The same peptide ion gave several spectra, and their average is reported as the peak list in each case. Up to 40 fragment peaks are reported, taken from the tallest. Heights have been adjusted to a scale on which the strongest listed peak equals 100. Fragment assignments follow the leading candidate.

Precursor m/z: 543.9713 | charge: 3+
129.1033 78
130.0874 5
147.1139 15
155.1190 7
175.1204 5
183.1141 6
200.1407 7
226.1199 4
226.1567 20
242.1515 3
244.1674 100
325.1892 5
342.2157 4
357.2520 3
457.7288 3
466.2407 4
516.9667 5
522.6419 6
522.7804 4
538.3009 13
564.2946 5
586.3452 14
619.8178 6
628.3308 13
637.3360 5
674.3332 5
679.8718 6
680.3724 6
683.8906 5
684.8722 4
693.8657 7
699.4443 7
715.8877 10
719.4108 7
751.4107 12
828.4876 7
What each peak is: 147.11 y(1) +K, 244.17 y(2) +P, 357.25 y(3) +I, 699.44 y(6) +LQT, 828.49 y(7) +E, 680.37 y(12)²⁺, 715.89 y(13)²⁺ +A, 751.41 y(14)²⁺ +A, 200.14 b(2) +KA, 342.22 b(4) +AA, 674.33 b(7) +M(+15.99)AN, 466.24 b(9)²⁺ +KE, 522.78 b(10)²⁺ +L, 637.34 b(12)²⁺ +QT, 129.10 y(1)-H2O, 130.09 y(1)-NH3, 226.16 y(2)-H2O, 683.89 y(13)-CH4SO²⁺, 719.41 y(14)-CH4SO²⁺, 183.11 b(2)-NH3, 325.19 b(4)-NH3, 457.73 b(9)-NH3²⁺, 628.33 b(12)-H2O²⁺, 684.87 b(13)-H2O²⁺, 522.64 precursor-CH4SO³⁺, 538.30 precursor-NH3³⁺, 242.15 int. LQ
Best hit: KAAAM(+15.99)ANKELQTIPK (99%)
Mods: oxidation on M5; Elemental formula: C70H124N20O22S; Intensity explained: 86%; Backbone bonds with an ion: 11 of 14; Protein's organism: Escherichia coli; Residues the ladder does not order: M5-N7, Q11-T12

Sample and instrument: The sample derives from Escherichia coli. Precursors were fragmented using HCD.